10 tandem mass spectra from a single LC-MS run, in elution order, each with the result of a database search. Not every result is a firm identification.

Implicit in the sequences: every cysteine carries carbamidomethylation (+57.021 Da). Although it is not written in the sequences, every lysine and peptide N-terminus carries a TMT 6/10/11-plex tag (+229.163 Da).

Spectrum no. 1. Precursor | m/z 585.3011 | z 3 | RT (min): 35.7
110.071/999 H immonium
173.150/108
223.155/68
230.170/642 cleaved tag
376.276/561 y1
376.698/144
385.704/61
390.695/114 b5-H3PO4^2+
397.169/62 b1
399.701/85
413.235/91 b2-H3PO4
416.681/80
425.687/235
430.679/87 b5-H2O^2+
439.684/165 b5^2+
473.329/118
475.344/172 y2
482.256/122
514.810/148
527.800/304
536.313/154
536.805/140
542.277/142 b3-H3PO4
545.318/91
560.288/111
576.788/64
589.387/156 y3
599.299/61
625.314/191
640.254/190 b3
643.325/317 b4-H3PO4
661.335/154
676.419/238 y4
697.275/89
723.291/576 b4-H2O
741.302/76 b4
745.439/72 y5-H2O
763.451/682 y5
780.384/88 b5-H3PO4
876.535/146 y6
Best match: S(ph)NETHISSNVK
How sure: 0.99
Not ruled out: none close
Modified residues: phosphorylation on S1
Chemical formula: C65[13C]8H123N18[15N]2O27P
Precursor error: +0.1 ppm
Order not shown by the fragments: N2-E3

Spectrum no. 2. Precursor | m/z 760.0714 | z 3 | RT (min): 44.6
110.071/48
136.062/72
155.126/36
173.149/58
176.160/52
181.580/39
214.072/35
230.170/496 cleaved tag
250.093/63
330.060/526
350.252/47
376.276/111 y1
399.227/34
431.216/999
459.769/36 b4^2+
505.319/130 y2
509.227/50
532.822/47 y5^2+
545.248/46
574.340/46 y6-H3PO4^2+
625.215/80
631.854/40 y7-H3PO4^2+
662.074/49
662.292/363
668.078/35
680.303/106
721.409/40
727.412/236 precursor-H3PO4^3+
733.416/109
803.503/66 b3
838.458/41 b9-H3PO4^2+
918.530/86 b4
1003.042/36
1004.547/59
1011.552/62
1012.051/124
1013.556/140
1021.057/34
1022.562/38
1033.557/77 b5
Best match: TKDDDT(ph)SKDEK
How sure: 0.90
Not ruled out: TKDDDTS(ph)KDEK (0.10)
Positional isomers that this scan does not fully resolve.
Modified residues: phosphorylation on T6
Chemical formula: C82[13C]16H165N18[15N]4O36P
Precursor error: +0.5 ppm
Order not shown by the fragments: T1-D3, S7-D9

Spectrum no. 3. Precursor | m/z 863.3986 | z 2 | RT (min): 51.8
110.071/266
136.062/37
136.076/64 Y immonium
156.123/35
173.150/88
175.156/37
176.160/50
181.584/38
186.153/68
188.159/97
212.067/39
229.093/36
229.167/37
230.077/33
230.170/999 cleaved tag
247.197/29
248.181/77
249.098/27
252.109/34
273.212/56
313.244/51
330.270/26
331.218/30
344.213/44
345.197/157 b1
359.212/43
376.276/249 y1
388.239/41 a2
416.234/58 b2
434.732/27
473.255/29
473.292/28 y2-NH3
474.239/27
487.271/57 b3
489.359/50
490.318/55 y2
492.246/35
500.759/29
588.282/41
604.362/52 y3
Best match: DAAS(ph)SYSMNNK
How sure: 0.30
Not ruled out: DAASS(ph)YSMNNK (0.25); DAASSY(ph)SMNNK (0.20); DAASSYS(ph)MNNK (0.15)
Positional isomers that this scan does not fully resolve.

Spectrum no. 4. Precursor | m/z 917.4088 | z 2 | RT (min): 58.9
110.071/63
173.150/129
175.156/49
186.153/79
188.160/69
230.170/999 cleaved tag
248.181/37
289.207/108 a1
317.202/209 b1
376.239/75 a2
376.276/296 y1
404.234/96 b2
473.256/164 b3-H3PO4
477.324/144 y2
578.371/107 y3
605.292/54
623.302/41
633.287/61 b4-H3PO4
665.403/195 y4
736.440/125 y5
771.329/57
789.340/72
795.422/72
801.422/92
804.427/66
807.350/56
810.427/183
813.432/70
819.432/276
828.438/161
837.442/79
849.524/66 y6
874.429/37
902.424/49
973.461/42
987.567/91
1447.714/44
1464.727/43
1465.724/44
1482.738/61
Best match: SSS(ph)CSS(ph)LASTTK
How sure: 0.45
Not ruled out: SSS(ph)CS(ph)SLASTTK (0.40); SSSCS(ph)S(ph)LASTTK (0.15)
Positional isomers that this scan does not fully resolve.

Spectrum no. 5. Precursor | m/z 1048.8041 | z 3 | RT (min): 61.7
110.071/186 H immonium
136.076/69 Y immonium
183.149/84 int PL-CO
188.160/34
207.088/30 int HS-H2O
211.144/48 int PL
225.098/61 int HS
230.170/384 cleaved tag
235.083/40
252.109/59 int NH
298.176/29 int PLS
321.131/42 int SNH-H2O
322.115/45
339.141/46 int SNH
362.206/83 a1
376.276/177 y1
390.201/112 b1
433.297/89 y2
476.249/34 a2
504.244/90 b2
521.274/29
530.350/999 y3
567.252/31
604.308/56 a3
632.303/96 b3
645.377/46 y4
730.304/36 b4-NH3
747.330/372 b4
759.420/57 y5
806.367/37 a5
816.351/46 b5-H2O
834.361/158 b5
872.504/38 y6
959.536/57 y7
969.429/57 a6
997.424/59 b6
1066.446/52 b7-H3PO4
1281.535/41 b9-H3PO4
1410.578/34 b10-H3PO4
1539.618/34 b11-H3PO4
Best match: CNQDSYS(ph)TNEEPLSNHSINDPGK
How sure: 0.85
Not ruled out: CNQDSYST(ph)NEEPLSNHSINDPGK (0.10)
Positional isomers that this scan does not fully resolve.
Modified residues: phosphorylation on S7
Chemical formula: C121[13C]8H201N34[15N]2O51PS
Precursor error: -0.1 ppm
Order not shown by the fragments: S7-H16

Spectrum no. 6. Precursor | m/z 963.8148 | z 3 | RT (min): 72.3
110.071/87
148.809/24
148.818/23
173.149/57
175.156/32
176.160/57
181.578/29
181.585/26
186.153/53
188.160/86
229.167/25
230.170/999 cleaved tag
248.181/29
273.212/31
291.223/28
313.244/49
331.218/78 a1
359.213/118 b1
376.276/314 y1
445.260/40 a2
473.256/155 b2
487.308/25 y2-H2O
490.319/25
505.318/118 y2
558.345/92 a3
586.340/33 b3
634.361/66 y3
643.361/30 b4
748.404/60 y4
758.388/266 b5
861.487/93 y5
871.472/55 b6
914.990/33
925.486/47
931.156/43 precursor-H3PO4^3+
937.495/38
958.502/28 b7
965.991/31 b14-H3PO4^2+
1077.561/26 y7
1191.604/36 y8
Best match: ENIGDISS(ph)SKENTDINEEK
How sure: 0.45
Not ruled out: ENIGDISSS(ph)KENTDINEEK (0.45); ENIGDIS(ph)SSKENTDINEEK (0.05)
Positional isomers that this scan does not fully resolve.

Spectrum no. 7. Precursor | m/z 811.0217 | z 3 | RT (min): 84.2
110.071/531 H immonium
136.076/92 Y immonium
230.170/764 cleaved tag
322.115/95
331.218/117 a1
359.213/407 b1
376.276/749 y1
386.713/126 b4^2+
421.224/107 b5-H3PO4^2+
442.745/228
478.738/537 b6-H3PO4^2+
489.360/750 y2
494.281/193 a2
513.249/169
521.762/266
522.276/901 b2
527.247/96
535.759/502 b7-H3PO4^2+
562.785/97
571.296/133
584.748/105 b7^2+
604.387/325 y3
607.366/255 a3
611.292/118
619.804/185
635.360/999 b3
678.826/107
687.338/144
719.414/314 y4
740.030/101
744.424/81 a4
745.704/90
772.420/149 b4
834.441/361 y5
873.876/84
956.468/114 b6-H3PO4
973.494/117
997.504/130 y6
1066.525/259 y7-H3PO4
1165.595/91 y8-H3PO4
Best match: EYIHS(ph)DNVS(ph)YDDDIK
How sure: 0.99
Not ruled out: none close
Modified residues: phosphorylation on S5 and phosphorylation on S9
Chemical formula: C94[13C]8H155N21[15N]2O41P2
Precursor error: -0.1 ppm
Order not shown by the fragments: S5-N7, V8-S9

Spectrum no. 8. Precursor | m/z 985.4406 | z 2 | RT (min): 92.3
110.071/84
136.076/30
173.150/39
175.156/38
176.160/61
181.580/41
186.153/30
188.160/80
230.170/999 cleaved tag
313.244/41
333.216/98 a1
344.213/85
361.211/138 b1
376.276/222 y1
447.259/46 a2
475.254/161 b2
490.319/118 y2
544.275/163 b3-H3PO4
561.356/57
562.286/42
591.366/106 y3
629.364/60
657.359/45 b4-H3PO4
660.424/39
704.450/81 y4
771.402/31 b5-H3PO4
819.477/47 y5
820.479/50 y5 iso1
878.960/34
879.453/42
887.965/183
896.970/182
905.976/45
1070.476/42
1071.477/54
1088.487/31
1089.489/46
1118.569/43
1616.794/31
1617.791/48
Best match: MNS(ph)INS(ph)DDITNK
How sure: 0.99
Not ruled out: none close
Modified residues: phosphorylation on S3 and phosphorylation on S6
Chemical formula: C69[13C]8H132N18[15N]2O33P2S
Precursor error: -0.2 ppm
Order not shown by the fragments: S3-D7

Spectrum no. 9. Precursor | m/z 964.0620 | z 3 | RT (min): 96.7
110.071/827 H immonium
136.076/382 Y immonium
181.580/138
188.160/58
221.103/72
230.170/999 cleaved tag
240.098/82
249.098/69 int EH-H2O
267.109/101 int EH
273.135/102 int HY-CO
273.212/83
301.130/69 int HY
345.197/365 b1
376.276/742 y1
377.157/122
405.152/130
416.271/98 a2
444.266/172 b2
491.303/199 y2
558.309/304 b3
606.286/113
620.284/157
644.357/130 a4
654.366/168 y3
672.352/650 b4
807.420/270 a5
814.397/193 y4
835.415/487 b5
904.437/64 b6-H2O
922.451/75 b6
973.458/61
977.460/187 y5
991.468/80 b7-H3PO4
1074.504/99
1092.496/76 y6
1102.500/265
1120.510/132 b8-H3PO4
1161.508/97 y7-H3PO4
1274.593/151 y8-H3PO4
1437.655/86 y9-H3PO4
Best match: DVNNYSS(ph)EHYLS(ph)DYCYDK
How sure: 0.90
Not ruled out: DVNNYS(ph)SEHYLS(ph)DYCYDK (0.05)
Positional isomers that this scan does not fully resolve.
Modified residues: phosphorylation on S7 and phosphorylation on S12
Chemical formula: C114[13C]8H176N26[15N]2O47P2S
Precursor error: -0.2 ppm
Order not shown by the fragments: S7-S12

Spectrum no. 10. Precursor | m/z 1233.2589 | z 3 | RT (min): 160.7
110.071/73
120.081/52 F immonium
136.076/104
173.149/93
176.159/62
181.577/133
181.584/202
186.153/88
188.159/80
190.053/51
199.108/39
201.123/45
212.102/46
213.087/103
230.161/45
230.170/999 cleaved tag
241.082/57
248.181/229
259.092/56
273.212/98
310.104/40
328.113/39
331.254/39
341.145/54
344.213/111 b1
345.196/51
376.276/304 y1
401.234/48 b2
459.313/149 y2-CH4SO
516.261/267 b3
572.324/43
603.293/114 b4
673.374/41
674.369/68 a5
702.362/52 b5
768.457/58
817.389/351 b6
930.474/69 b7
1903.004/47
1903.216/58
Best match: NGDSVDIFS(ph)SLDDLESVKDEIENDM(ox)K
How sure: 0.45
Not ruled out: NGDSVDIFSS(ph)LDDLESVKDEIENDM(ox)K (0.30); NGDSVDIFSSLDDLES(ph)VKDEIENDM(ox)K (0.15)
Positional isomers that this scan does not fully resolve.

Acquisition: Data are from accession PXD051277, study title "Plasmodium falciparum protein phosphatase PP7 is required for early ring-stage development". The biological source of the sample is Plasmodium falciparum 3D7. Conditions of this sample: strain: 3D7 DiCre PP7-HA:loxP; material: schizonts (saponin-lysed parasite pellet); medium: RPMI 1640 with Albumax II in human erythrocytes; extract: SMOAC phosphopeptide enrichment, basic reversed-phase fractionation; tmt channels: vehicle (DMSO) vs rapamycin-induced PP7 disruption, 5 each; fraction: fraction 4. Digest: trypsin. Tandem mass spectra were obtained on Orbitrap Eclipse by means of HCD fragmentation.